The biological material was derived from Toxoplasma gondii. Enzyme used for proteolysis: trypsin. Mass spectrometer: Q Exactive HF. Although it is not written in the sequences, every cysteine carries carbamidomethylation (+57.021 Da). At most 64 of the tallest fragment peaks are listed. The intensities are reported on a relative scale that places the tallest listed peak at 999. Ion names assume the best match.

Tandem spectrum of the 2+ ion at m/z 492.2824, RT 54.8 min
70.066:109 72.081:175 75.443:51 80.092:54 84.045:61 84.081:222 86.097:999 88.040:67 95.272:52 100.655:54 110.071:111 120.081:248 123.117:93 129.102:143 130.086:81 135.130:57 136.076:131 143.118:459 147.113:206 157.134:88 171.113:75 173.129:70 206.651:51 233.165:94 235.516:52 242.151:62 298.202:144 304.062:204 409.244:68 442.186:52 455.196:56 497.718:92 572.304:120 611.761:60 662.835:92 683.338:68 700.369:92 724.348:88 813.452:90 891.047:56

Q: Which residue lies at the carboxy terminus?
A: K, that is, lysine.

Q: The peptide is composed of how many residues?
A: Residue count: 8.

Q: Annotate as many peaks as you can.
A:
- imm. V, 72.081
- imm. Q-NH3, 84.045
- imm. K-NH3, 84.081
- imm. L/I, 86.097
- y1-H2O, 129.102
- y1-NH3, 130.086
- imm. Y, 136.076
- a2, 143.118
- y1, 147.113
- b2, 171.113
- int(LQ), 242.151
- y3, 409.244
- int(QYY), 455.196
- y4, 572.304
- y5-NH3, 683.338
- y5, 700.369
- y6, 813.452

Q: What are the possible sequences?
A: GLLQYYVK (confidence 99%)

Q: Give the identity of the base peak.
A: The ion observed at m/z 86.097 is imm. L/I. It represents the immonium ion of leucine or isoleucine.

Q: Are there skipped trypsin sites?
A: Missed sites: 0.

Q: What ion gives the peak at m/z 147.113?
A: m/z 147.113 is labelled y1, which refers to the last residue (K), charge 1+.